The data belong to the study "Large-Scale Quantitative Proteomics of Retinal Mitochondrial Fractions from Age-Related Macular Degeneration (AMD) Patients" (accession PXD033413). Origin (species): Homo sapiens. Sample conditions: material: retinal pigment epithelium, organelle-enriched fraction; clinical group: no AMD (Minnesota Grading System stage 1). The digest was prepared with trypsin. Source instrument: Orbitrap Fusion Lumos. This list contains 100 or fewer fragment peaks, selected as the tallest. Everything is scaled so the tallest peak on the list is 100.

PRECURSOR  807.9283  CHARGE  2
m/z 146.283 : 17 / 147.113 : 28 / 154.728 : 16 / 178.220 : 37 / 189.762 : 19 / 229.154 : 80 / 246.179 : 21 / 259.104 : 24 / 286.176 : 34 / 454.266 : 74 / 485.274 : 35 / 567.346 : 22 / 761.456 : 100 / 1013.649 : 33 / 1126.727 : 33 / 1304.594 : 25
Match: ELAEQPWPPLPAGPL
Confidence: fairly confident, 90%
Could also be: none
Modified residues: none
Molecular formula: C77H115N17O21
Intensity explained: 52%
Cleavages seen: 5 of 14
Species: Homo sapiens
Precursor neutral mass: 1613.842 Da
Specificity: one end was not made by the enzyme
Residues whose order the peaks leave open: E1-W7, P11-A12, P14-L15
Ions assigned: 229.15 is y2+; 286.18 is y3+; 454.27 is y5+; 567.35 is y6+; 761.46 is y8+